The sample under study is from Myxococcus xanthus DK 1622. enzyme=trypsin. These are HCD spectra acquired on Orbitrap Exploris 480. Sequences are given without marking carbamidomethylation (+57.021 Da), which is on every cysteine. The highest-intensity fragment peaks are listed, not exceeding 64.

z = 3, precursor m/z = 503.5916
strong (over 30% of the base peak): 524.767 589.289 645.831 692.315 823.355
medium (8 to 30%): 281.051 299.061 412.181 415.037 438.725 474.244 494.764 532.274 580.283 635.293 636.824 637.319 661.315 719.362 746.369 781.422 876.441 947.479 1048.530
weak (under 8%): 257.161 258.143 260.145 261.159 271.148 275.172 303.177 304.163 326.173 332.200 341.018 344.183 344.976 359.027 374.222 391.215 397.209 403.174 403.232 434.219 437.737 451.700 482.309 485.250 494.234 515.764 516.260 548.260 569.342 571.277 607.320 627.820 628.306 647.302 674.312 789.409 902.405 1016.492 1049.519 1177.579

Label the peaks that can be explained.
275.172 [y2 +QK], 403.232 [y4 +GA], 532.274 [y5 +E], 661.315 [y6 +E], 789.409 [y7 +K], 876.441 [y8 +S], 438.725 [y8^2+], 947.479 [y9 +A], 474.244 [y9^2+], 1048.530 [y10 +T], 524.767 [y10^2+], 1177.579 [y11 +E], 589.289 [y11^2+], 645.831 [y12^2+ +L], 719.362 [y13^2+ +F], 332.200 [b3 +AFL], 257.161 [y2-H2O], 258.143 [y2-NH3], 515.764 [y10-H2O^2+], 516.260 [y10-NH3^2+], 580.283 [y11-H2O^2+], 636.824 [y12-H2O^2+], 637.319 [y12-NH3^2+], 261.159 [int. FL], 326.173 [int. LET-H2O], 344.183 [int. LET]

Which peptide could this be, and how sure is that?
AFLETASKEEGAQK
Confidence in the match: near certain
Probable co-eluting peptide: ALMGSNMQR (2+), giving 303.177 [y2], 434.219 [y3], 548.260 [y4], 635.293 [y5], 692.315 [y6], 823.355 [y7]